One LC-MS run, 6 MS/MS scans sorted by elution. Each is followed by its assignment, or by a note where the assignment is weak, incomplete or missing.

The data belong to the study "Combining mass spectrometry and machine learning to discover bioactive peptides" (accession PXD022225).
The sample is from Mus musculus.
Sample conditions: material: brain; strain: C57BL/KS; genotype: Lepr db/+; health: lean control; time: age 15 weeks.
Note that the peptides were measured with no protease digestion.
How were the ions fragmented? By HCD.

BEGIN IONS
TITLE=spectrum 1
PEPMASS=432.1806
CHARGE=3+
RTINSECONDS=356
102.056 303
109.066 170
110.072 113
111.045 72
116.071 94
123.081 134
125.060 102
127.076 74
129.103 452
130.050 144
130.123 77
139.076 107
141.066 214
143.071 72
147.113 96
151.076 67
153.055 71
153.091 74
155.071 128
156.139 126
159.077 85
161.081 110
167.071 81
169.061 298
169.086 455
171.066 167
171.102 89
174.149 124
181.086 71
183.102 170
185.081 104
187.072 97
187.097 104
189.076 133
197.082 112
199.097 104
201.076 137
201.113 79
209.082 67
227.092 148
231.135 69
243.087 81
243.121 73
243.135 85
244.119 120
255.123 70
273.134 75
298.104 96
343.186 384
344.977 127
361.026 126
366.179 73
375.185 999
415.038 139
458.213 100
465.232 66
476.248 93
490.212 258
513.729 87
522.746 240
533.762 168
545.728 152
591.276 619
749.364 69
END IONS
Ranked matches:
#1 EGEDDPDRSM(ox)K 0.80
Assigned peaks: y6++ = 375.185; y1-H2O+ = 129.103; y6-CH4SO++ = 343.186; a1+ = 102.056; b2-H2O+ = 169.061; y8++ = 490.212; y9-H2O++ = 545.728; y8-CH4SO++ = 458.213; b2+ = 187.072; b3-H2O+ = 298.104; y1+ = 147.113; a2+ = 159.077; y6-H2O++ = 366.179; y6+ = 749.364

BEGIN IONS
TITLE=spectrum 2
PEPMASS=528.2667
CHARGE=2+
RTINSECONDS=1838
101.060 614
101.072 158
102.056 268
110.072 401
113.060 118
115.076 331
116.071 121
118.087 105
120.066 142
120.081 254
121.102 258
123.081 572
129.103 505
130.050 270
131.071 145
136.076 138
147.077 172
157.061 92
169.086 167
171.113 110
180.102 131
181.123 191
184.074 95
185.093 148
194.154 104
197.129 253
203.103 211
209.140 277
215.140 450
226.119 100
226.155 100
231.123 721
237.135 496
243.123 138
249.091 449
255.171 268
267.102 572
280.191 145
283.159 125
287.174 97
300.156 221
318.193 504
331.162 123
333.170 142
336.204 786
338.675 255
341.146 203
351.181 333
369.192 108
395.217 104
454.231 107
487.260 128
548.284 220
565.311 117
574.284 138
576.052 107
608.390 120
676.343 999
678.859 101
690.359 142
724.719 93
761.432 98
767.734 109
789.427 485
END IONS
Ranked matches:
#1 HVVPDQLM(ox)T 0.95
Explained intensity: 43%
Assigned peaks: b6+ = 676.343; b3+ = 336.204; y2+ = 267.102; b3-H2O+ = 318.193; b2+ = 237.135; b7+ = 789.427; y2-H2O+ = 249.091; immonium H = 110.072; a2+ = 209.140; y1-H2O+ = 102.056; b6++ = 338.675; b5+ = 548.284; y2-CH4SO+ = 203.103; int. PDQ = 341.146; immonium Q = 101.072; y1+ = 120.066; int. PDQL = 454.231; b7++ = 395.217; a7+ = 761.432

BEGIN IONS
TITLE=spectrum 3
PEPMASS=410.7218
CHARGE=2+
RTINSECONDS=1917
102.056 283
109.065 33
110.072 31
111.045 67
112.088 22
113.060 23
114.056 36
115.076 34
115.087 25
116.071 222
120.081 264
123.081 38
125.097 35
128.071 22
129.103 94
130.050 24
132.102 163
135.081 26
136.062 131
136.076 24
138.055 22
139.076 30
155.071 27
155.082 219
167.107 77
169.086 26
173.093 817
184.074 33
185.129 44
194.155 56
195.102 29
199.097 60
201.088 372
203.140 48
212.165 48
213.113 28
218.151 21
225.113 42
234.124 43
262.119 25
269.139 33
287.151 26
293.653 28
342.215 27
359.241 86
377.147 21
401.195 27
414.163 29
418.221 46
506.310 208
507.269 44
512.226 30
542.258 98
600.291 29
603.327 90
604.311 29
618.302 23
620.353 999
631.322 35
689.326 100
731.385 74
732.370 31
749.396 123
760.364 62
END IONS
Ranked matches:
#1 AENFRAL 0.90
Explained intensity: 64%
Assigned peaks: y5+ = 620.353; a2+ = 173.093; b2+ = 201.088; immonium E = 102.056; immonium F = 120.081; y4+ = 506.310; y1+ = 132.102; y6+ = 749.396; y5-NH3+ = 603.327; y3+ = 359.241; y6-H2O+ = 731.385; y2+ = 203.140; int. NFR = 418.221; y2-H2O+ = 185.129; int. NF-CO = 234.124; y6-NH3+ = 732.370; b5-H2O+ = 600.291; y3-NH3+ = 342.215; int. NF = 262.119; b5+ = 618.302; immonium R-NH3 = 112.088

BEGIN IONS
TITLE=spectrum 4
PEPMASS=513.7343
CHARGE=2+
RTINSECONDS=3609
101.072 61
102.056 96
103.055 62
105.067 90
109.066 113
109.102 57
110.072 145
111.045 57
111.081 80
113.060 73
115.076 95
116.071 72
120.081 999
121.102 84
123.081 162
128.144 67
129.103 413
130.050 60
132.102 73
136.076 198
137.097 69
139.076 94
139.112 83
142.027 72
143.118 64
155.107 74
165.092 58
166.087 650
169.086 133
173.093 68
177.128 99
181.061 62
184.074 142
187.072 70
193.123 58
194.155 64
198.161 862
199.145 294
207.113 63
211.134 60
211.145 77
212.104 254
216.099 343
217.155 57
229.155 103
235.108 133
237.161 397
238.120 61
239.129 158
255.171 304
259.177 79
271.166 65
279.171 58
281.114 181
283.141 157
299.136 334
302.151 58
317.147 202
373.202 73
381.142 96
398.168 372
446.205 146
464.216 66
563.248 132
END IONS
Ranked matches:
#1 SQTFPNADF 0.90
Explained intensity: 36%
Assigned peaks: immonium F = 120.081; y1+ = 166.087; int. PNAD = 398.168; b2+ = 216.099; b3-H2O+ = 299.136; b3+ = 317.147; y2+ = 281.114; int. PNA = 283.141; b4-H2O+ = 446.205; y5+ = 563.248; b4+ = 464.216; immonium Q = 101.072

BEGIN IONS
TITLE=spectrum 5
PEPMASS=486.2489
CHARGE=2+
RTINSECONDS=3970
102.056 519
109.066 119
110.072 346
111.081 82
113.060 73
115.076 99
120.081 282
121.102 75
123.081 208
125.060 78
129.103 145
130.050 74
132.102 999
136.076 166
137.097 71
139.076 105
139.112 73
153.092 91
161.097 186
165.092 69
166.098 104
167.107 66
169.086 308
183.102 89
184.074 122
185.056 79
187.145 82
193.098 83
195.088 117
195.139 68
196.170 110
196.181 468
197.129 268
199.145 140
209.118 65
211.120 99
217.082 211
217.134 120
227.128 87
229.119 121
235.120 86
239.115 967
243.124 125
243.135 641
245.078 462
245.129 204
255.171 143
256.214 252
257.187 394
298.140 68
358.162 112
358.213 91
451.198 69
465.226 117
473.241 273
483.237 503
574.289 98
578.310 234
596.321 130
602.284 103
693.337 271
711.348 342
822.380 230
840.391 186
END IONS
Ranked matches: unknown

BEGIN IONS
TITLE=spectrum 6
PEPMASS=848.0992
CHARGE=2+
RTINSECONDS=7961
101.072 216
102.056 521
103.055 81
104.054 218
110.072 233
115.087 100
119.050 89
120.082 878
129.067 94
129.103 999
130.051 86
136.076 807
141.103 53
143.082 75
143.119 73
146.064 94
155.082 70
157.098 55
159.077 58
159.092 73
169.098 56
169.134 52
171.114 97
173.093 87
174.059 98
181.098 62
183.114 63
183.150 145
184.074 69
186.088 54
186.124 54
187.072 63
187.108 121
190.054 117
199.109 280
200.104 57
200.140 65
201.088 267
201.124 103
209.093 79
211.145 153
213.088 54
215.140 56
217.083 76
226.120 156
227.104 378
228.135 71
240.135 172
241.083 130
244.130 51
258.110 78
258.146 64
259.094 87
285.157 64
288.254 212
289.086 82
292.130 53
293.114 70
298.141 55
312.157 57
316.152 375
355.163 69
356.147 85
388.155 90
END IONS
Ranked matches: unidentified